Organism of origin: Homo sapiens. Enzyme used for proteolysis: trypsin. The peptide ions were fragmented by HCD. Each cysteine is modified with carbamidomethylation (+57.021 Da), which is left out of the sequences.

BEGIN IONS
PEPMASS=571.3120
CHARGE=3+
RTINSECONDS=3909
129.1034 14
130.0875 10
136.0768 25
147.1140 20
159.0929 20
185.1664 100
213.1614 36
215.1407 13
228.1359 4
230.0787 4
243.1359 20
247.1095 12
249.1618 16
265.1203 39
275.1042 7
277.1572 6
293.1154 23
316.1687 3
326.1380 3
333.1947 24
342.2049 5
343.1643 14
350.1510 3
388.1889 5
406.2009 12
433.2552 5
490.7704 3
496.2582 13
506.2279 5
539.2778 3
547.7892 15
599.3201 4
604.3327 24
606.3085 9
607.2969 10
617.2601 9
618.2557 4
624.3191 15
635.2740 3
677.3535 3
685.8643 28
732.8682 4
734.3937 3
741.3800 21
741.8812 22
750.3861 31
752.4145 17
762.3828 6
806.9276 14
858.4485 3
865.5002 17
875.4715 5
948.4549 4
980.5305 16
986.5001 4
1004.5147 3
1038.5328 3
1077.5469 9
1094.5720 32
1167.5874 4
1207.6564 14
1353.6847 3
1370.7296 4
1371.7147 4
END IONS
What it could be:
  VLEYLNDLKQYWK - 0.99
Chemical formula: C82H122N18O22; Monoisotopic mass: 1710.8981 Da; Mass error: +9.4 ppm; Share of listed intensity explained: 91%; Cleavages seen: 12 of 12; Taxon: Homo sapiens; Precursor neutral mass: 1710.914 Da; Order taken from the database: none
Ion assignments: 185.17 = a2, 265.12 = internal EY-CO, 213.16 = b2, 1094.57 = y8, 750.39 = y11++, 685.86 = y10++, 136.08 = immonium Y, 604.33 = y9++, 333.19 = y2, 293.12 = internal EY, 741.88 = y11-H2O++ 13C, 741.38 = y11-H2O++, 159.09 = immonium W, 243.14 = internal LE, 147.11 = y1, 752.41 = y5, 865.50 = y6, 249.16 = internal YL-CO, 980.53 = y7, 547.79 = y8++, 624.32 = y4, 1207.66 = y9, 343.16 = internal LND, 806.93 = y12++, 129.10 = y1-H2O, 215.14 = internal LE-CO, 496.26 = y3, 406.20 = internal LEY, 130.09 = y1-NH3, 607.30 = y4-NH3, 606.31 = y4-H2O, 1077.55 = y8-NH3, 275.10 = internal EY-H2O, 277.16 = internal YL, 388.19 = internal LEY-H2O, 433.26 = y6++, 506.23 = internal YLND, 342.20 = b3, 1370.73 = y10, 228.14 = internal LN, 230.08 = internal ND, 539.28 = y8-NH3++, 350.15 = internal YW, 316.17 = y2-NH3, 490.77 = y7++, 677.35 = y10-NH3++, 1353.68 = y10-NH3